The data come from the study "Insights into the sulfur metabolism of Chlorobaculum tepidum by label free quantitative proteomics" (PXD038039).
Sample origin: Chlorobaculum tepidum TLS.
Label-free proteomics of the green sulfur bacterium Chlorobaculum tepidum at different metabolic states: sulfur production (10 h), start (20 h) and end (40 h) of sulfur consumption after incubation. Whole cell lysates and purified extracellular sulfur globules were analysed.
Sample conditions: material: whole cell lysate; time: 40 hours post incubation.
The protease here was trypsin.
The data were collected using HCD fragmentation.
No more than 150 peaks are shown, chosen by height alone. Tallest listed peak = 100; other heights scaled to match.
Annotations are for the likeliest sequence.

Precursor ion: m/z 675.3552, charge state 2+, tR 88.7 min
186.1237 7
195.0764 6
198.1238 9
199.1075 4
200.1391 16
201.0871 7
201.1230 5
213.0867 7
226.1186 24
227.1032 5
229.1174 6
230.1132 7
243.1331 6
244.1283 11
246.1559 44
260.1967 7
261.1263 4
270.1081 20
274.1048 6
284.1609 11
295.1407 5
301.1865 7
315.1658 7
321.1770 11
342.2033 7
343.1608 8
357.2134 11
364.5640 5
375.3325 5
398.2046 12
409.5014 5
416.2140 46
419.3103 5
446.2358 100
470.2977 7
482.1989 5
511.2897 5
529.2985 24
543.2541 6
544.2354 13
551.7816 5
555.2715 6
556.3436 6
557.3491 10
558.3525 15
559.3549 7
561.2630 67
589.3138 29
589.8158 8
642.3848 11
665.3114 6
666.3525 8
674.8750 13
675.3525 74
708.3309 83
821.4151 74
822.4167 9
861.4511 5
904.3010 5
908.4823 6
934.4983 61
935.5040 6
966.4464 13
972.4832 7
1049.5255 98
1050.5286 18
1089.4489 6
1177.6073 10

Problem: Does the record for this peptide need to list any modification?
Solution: Nope.

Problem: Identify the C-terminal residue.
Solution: Residue: arginine (R).

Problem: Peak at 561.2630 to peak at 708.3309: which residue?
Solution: Gap of 147.0679 observed, consistent with residue mass 147.0684 for phenylalanine (F).

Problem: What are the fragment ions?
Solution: y2 = 246.1559; y4 = 446.2358; y5 = 561.2630; y6 = 708.3309; y7 = 821.4151; y8 = 934.4983; y9 = 1049.5255; y10^2 = 589.3138; b3 = 301.1865; b4 = 416.2140; b5 = 529.2985; b6 = 642.3848; y5-18 = 543.2541; y5-17 = 544.2354; b3-17 = 284.1609; b4-18 = 398.2046; b5-18 = 511.2897; precursor-18^2 = 666.3525; precursor^2 = 675.3525; int(AK) = 200.1391; int(AE) = 201.0871; int(DI-28) = 201.1230; int(DI) = 229.1174; int(KD) = 244.1283; int(AKD) = 315.1658; int(DIL) = 342.2033; int(KDI) = 357.2134; int(KDIL) = 470.2977; y10^2 isotope = 589.8158; y7 isotope = 822.4167; y8 isotope = 935.5040; y9 isotope = 1050.5286

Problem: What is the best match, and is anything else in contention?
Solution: TAKDILFDAEAR, 99%